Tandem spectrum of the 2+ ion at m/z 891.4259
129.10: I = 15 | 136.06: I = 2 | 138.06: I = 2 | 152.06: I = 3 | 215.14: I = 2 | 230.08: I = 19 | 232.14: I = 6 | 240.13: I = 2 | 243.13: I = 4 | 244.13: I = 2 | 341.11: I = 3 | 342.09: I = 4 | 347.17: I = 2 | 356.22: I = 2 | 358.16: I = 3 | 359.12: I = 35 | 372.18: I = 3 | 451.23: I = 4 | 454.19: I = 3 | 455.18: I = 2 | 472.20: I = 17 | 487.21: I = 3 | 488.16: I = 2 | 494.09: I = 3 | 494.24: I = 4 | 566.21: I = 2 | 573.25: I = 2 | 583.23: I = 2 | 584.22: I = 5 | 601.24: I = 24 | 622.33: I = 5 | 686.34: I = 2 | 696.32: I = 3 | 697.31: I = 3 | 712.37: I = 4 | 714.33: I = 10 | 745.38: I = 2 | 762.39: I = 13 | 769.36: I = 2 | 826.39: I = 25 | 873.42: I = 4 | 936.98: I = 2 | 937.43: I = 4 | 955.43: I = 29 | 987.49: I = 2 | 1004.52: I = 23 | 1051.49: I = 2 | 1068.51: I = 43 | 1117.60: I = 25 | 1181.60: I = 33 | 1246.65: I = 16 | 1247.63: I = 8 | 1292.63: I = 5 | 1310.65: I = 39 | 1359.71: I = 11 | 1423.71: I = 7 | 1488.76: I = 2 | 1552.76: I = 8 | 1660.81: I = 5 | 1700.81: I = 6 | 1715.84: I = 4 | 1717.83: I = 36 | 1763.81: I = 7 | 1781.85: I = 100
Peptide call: NDELEIIEGM[+15.9949]KFDRG
Est. probability: 0.99
Next best: none
Modifications: oxidation on M10 | Molecular formula: C75H120N20O28S | Monoisotopic mass: 1780.8302 Da | Precursor mass error: +4.0 ppm | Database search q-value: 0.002 | Protein match: 60 kDa heat shock protein, mitochondrial (HSPD1, P10809) | Position in protein: 208-222 | Taxon: Homo sapiens | Measured neutral mass: 1780.837 Da
Peaks accounted for: 215.14 [EL-CO internal], 230.08 [b2], 232.14 [y2], 243.13 [EL internal], 341.11 [b3-H2O], 342.09 [b3-NH3], 347.17 [y3], 356.22 [LEI internal], 358.16 [DEL internal], 359.12 [b3], 372.18 [ELE internal], 454.19 [b4-H2O], 455.18 [b4-NH3], 472.20 [b4], 487.21 [DELE internal], 494.24 [y4], 573.25 [a5], 583.23 [b5-H2O], 584.22 [b5-NH3], 601.24 [b5], 622.33 [y5], 696.32 [b6-H2O], 697.31 [b6-NH3], 712.37 [y12^2], 714.33 [b6], 762.39 [y7-CH4SO], 769.36 [y6], 826.39 [y7], 955.43 [y8], 1004.52 [y9-CH4SO], 1051.49 [y9-NH3], 1068.51 [y9], 1117.60 [y10-CH4SO], 1181.60 [y10], 1246.65 [y11-CH4SO], 1292.63 [y11-H2O], 1310.65 [y11], 1423.71 [y12], 1552.76 [y13]

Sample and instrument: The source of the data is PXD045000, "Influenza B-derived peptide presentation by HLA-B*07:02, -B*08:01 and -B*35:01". This one is from Homo sapiens. Sample conditions: strain: C1R.B*35:01; material: B-lymphoblastoid cells; genotype: transfected with HLA-B*35:01; treatment: uninfected; extract: HLA class I peptides immunopurified with W6/32 antibody; fraction: pool 8. These are peptides measured without any protease digest. Tandem mass spectra were obtained on Q Exactive.